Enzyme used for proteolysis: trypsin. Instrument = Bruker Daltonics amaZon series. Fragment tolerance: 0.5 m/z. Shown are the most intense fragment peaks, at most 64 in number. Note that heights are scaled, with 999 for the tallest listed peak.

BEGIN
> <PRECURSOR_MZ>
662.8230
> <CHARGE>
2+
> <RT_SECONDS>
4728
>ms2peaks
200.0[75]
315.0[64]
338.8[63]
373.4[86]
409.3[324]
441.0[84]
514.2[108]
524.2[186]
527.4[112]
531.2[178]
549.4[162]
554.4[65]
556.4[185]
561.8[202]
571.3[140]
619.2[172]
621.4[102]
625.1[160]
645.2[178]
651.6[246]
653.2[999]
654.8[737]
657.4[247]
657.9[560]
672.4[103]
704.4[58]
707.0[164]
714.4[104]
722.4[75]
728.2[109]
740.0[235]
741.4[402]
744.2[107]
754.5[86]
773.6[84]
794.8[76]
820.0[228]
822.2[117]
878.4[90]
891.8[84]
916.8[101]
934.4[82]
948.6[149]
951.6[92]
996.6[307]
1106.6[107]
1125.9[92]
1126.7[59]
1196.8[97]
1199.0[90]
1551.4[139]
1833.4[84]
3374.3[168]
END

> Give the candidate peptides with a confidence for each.
  KAELEVMDSFR (confidence 0.99)

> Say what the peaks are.
y3 = 409.3 | y4 = 524.2 | y6 = 754.5 | y8 = 996.6 | y10 = 1196.8 | b2 = 200.0 | b5 = 571.3 | b8 = 916.8

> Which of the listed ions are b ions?
b2, b5 and b8.